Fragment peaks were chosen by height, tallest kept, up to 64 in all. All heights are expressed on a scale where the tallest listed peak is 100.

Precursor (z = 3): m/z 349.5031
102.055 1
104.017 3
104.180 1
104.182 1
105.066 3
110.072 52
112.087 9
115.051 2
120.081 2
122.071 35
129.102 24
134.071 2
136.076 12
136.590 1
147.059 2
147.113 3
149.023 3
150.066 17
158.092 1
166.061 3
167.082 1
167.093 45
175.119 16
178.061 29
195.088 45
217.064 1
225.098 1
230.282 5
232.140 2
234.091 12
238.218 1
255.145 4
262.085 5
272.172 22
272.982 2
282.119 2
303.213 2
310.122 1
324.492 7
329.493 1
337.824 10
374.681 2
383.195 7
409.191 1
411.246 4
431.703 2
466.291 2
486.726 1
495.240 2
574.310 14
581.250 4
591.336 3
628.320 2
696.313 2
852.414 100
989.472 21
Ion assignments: imm H (110.072) | imm R-NH3 (112.087) | imm Y (136.076) | y2++ (136.590) | y1-NH3 (158.092) | a2 (167.093) | y1 (175.119) | b2 (195.088) | internal HS (225.098) | internal SC[Propionamide]-CO (234.091) | y2-NH3 (255.145) | internal SC[Propionamide] (262.085) | y2 (272.172) | b3 (282.119) | b5++ (310.122) | y5-NH3++ (374.681) | y5++ (383.195) | y3-NH3 (411.246) | y7-NH3++ (486.726) | y7++ (495.240) | y4-NH3 (574.310) | internal SC[Propionamide]YR (581.250) | y4 (591.336) | y6 (852.414) | y7 (989.472)
Putative peptide: GHSC[Propionamide]YRPR - 0.90
Modifications: propionamide on C4; Formula: C43H67N17O12S; Monoisotopic mass: 1045.4876 Da; Precursor error: -0.1 ppm; Explained intensity: 69%; Backbone bonds with an ion: 7 of 7; Protein's organism: Mus musculus; Residues the ladder does not order: none

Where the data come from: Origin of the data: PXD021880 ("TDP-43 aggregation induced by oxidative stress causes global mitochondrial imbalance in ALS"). Organism of origin: Mus musculus. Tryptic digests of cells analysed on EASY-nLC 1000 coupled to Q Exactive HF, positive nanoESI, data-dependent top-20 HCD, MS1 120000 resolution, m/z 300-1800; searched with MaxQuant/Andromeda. The digest was prepared with trypsin. Instrument = Q Exactive HF. Where isotope peaks gave a fragment's charge, it was converted to its singly charged m/z.